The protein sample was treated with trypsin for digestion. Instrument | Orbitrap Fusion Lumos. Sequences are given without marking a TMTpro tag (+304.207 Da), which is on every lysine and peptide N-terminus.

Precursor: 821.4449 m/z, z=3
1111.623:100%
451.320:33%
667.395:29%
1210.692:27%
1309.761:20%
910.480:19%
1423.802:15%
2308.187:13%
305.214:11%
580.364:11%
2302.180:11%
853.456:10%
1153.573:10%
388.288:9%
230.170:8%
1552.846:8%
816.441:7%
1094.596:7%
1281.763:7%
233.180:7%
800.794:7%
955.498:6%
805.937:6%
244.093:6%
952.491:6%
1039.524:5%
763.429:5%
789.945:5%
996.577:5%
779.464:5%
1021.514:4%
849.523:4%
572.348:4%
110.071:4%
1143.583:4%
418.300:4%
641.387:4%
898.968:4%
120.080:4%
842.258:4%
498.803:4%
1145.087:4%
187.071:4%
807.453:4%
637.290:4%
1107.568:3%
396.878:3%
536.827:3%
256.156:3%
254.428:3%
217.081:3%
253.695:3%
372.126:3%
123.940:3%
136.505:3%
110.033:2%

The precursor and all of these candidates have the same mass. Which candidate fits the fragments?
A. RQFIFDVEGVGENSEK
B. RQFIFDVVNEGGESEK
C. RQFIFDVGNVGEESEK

B
Series b and y, matched ions: 10 for A, 14 for B and 8 for C.

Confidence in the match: 99%
Annotated peaks: 451.320 is y1 +K, 580.364 is y2 +E, 667.395 is y3 +S, 853.456 is y5 +GE, 910.480 is y6 +G, 1039.524 is y7 +E, 1153.573 is y8 +N, 849.523 is b4, 498.803 is b5^2+ +F, 1111.623 is b6 +D, 1210.692 is b7 +V, 1309.761 is b8 +V, 1423.802 is b9 +N, 1552.846 is b10 +E, 1021.514 is y7-H2O, 572.348 is b2-NH3, 1094.596 is b6-NH3, 1281.763 is a8, 187.071 is int(EG), 217.081 is int(ES), 244.093 is int(NE), 120.080 is Imm-F, 305.214 is whole tag